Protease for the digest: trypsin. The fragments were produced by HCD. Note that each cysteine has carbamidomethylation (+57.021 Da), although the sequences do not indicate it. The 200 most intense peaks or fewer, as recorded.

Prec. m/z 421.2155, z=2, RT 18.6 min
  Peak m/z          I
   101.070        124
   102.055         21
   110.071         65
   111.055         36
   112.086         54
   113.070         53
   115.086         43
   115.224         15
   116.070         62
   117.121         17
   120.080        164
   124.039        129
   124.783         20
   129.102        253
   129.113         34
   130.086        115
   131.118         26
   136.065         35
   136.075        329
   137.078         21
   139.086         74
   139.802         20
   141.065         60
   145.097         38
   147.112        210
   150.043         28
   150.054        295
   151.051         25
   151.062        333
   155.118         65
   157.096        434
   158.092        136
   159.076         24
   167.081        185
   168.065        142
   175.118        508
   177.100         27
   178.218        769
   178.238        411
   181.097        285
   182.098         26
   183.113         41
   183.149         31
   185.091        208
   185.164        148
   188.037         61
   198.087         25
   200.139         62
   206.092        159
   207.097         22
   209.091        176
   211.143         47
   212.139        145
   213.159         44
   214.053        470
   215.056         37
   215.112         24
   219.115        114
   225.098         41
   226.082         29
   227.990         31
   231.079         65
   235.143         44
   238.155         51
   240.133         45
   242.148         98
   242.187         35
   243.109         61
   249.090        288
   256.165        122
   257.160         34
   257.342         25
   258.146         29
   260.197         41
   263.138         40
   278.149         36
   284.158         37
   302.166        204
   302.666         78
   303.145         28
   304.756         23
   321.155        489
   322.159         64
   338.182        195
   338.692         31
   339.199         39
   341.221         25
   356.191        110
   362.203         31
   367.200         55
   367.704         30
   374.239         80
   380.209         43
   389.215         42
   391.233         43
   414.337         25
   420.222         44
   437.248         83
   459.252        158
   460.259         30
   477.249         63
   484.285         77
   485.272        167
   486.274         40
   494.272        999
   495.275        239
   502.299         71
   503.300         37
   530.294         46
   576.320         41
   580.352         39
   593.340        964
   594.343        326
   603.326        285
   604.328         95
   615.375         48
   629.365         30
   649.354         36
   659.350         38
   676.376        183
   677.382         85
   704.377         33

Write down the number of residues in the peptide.
Number of residues: 7.

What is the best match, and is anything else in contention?
TM[+15.9949]VGVYR
Probability: 0.99

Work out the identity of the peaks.
494.272 -> y(4) | 593.340 -> y(5) | 175.118 -> y(1) | 321.155 -> y(2)-NH3 | 136.075 -> imm Y | 594.343 -> y(5) isotope | 249.090 -> b(2) | 495.275 -> y(4) isotope | 185.091 -> b(2)-CH4SO | 338.182 -> y(2) | 676.376 -> y(6)-CH4SO | 158.092 -> y(1)-NH3 | 256.165 -> internal VGV | 677.382 -> y(6)-CH4SO isotope | 437.248 -> y(3) | 231.079 -> b(2)-H2O | 322.159 -> y(2)-NH3 isotope | 477.249 -> y(4)-NH3 | 112.086 -> imm R-NH3 | 389.215 -> precursor-CH4SO 2+ | 284.158 -> b(3)-CH4SO | 129.113 -> imm R | 137.078 -> imm Y isotope

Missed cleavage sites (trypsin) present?
No.